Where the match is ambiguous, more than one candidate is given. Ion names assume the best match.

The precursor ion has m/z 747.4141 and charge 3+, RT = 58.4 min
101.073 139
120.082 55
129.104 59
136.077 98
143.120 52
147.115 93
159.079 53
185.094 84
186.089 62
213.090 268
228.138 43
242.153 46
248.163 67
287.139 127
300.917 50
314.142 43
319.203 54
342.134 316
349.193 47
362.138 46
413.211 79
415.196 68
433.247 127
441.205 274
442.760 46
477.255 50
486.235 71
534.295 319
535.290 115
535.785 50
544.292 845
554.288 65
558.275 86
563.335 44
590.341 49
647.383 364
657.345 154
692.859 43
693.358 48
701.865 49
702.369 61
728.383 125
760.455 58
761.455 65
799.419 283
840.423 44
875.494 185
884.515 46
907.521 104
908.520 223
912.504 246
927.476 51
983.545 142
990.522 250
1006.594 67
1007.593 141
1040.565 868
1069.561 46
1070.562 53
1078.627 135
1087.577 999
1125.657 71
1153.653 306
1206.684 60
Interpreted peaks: 129.104 y1-H2O | 136.077 imm Y | 147.115 y1 | 185.094 internal PD-CO | 186.089 internal NA | 213.090 internal PD | 242.153 internal VAA | 248.163 y2 | 319.203 y3 | 342.134 internal PDE | 433.247 y4 | 441.205 internal PDEV | 534.295 y5 | 535.290 y10-H2O²⁺ | 544.292 y10²⁺ | 554.288 internal PDEVI | 558.275 b5 | 647.383 y6 | 657.345 b6 | 728.383 b7 | 799.419 b8 | 875.494 y8 | 884.515 a9 | 912.504 b9 | 983.545 b10 | 990.522 y9 | 1040.565 b11 | 1069.561 y10-H2O | 1070.562 y10-H2O iso1 | 1087.577 y10 | 1125.657 a12 | 1153.653 b12
Putative IDs:
#1 SYGIHVAALAGLPDEVITNATK (confident)
Error: +15.9 ppm; Bond coverage: 16 of 21; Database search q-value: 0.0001
Probably mixed in: TGQQAVFAVLQMAK [z=2] - 159.079 b2 | 287.139 b3 | 349.193 y3 | 415.196 b4 | 477.255 y4 | 486.235 b5 | 590.341 y5 | 907.521 y8 | 1006.594 y9

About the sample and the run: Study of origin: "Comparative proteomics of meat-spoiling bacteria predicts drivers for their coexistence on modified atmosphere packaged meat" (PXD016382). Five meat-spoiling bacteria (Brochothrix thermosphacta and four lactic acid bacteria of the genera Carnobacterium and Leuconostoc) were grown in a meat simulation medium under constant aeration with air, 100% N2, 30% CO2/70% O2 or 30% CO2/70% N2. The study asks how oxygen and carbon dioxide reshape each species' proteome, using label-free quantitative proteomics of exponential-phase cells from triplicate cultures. The sample: material: bacterial cells; medium: meat simulation medium; time: exponential growth phase. Protein cleavage by trypsin. Spectra were acquired by HCD fragmentation; the instrument was Q Exactive HF-X.